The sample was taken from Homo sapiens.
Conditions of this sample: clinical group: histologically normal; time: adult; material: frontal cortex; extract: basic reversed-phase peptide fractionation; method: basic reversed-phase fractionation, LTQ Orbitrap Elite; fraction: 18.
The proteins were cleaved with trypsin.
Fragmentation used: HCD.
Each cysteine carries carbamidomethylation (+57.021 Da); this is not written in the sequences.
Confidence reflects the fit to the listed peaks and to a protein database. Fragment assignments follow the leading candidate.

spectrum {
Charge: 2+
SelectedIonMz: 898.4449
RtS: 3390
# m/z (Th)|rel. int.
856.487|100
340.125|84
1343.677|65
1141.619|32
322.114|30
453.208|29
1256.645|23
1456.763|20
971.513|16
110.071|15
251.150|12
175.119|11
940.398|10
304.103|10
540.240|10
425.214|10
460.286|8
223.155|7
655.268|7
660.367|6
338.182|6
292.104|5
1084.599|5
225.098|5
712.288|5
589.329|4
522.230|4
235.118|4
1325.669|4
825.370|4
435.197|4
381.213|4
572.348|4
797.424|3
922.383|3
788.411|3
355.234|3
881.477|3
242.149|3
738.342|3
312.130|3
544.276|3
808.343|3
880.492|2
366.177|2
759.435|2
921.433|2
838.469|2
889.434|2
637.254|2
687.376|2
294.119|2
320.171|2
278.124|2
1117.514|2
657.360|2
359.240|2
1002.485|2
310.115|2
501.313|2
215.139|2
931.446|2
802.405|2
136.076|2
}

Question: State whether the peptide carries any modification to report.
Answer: Reportable modification: yes; deamidation on N6.

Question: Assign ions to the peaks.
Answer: 110.071 is imm H, 175.119 is y1, 223.155 is int(HL-28), 225.098 is int(SH), 251.150 is int(HL), 312.130 is a3, 320.171 is int(SHL-18), 322.114 is b3-18, 338.182 is int(SHL), 340.125 is b3, 359.240 is y3, 425.214 is a4, 435.197 is b4-18, 453.208 is b4, 460.286 is y4, 522.230 is b5-18, 540.240 is b5, 589.329 is y5, 637.254 is b6-18, 655.268 is b6, 660.367 is y6, 712.288 is b7, 759.435 is y7, 788.411 is y15-18^2, 808.343 is b8-17, 825.370 is b8, 838.469 is y8-18, 856.487 is y8, 889.434 is p-18^2, 922.383 is b9-18, 940.398 is b9, 971.513 is y9, 1084.599 is y10, 1141.619 is y11, 1256.645 is y12, 1325.669 is y13-18, 1343.677 is y13, 1456.763 is y14

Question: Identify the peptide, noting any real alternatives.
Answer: DSHLSN(deam)GLDPVAETAIR 0.99